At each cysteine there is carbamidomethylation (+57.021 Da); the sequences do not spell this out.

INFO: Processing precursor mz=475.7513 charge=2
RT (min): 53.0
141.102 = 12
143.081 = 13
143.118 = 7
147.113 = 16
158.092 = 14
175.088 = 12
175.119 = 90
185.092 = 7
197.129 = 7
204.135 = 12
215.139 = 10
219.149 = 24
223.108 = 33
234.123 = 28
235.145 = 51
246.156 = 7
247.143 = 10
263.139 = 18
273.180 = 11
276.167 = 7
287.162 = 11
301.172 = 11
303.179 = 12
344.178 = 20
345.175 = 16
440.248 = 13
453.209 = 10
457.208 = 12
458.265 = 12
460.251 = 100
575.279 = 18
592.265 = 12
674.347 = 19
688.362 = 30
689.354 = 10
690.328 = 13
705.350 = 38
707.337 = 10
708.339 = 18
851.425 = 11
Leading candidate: VYLDPSTR
Estimated confidence: 99%
Other candidates: none
Chemical formula: C42H67N11O14
Calculated monoisotopic mass: 949.4869 Da
Bonds covered: 6 of 7
Annotated peaks:
ion	m/z
y1-NH3	158.092
y1	175.119
int(PS)	185.092
a2	235.145
b2	263.139
y2	276.167
y4	460.251
y5	575.279
y6	688.362
y7	851.425

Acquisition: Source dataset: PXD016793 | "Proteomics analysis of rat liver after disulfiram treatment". The sample derives from Rattus norvegicus. Experimental condition: strain: Sprague-Dawley; material: liver; treatment: disulfiram; dose: 100 mg/kg body weight; medium: standard diet; time: 12 weeks. Digestion was done with trypsin. MS2 spectra: HCD, acquired on Q Exactive.